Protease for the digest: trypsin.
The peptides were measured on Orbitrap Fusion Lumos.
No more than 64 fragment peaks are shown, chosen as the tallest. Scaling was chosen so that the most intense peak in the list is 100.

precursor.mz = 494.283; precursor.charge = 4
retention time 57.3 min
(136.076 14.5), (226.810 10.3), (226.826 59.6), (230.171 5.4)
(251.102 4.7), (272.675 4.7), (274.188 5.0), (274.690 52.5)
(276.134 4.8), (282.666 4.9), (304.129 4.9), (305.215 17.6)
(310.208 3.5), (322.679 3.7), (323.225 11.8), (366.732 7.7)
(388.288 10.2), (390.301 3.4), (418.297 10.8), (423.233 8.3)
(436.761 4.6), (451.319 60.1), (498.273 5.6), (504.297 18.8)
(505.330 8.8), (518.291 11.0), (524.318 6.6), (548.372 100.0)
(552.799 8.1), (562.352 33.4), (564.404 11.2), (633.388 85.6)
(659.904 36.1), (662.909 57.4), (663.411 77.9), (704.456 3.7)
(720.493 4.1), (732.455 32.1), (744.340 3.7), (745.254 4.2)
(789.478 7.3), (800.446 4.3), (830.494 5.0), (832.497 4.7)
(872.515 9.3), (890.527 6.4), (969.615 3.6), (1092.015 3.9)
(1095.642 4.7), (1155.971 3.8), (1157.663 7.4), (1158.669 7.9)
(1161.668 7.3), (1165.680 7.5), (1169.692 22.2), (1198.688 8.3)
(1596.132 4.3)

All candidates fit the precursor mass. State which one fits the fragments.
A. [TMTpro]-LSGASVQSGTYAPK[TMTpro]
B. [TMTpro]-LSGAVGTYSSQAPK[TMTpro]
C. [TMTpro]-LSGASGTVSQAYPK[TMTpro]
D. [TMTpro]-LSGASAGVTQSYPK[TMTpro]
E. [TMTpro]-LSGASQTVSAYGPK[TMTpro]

Select B ([TMTpro]-LSGAVGTYSSQAPK[TMTpro]).

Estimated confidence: 99%
Assigned peaks:
136.076: immonium Y
251.102: internal-YS
274.690: y2++
305.215: cleaved tag
310.208: y3++
390.301: a1
418.297: b1
451.319: y1
505.330: b2
548.372: y2
562.352: b3
633.388: b4
732.455: b5
789.478: b6
872.515: b7-H2O
890.527: b7